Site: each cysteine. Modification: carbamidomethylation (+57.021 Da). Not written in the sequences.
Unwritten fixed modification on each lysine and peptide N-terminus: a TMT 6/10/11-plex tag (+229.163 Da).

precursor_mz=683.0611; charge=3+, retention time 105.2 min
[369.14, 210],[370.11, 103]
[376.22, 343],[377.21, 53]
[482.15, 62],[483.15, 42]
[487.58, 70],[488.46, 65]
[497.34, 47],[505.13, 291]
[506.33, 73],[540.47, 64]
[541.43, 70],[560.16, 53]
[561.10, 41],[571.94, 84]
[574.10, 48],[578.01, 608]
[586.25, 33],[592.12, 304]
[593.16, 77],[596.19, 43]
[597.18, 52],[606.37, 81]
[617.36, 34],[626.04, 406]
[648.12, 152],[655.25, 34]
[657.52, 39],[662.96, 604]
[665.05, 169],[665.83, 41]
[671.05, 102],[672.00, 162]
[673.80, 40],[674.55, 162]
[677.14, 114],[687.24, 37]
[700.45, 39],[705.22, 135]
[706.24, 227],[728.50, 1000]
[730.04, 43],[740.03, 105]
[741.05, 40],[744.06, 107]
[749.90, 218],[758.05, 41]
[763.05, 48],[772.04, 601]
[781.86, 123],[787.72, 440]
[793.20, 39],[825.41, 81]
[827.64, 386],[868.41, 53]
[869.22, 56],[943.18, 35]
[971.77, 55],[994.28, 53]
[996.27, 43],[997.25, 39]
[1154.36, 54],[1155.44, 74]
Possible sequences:
* DNLDLAGLTSLLSEK 90%
PTMs: only the fixed ones
Calculated mass: 2046.1614 Da
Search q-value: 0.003
Peak labels:
376.22  y1
377.21  y1 isotope
505.13  y2
506.33  y2 isotope
560.16  y8++
571.94  b9++
592.12  y3
593.16  y3 isotope
606.37  b10-H2O++
662.96  b11-H2O++
672.00  b11++ or y11-H2O++
677.14  parent-H2O+++
705.22  y4
728.50  b12++
772.04  b13++

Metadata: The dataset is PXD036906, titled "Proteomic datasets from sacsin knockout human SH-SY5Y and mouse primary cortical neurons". In terms of species, the sample is from Mus musculus. Peptides were generated by digestion with trypsin. Precursor fragmentation: CID. Fragment masses are of low resolution, good to about 0.5 m/z.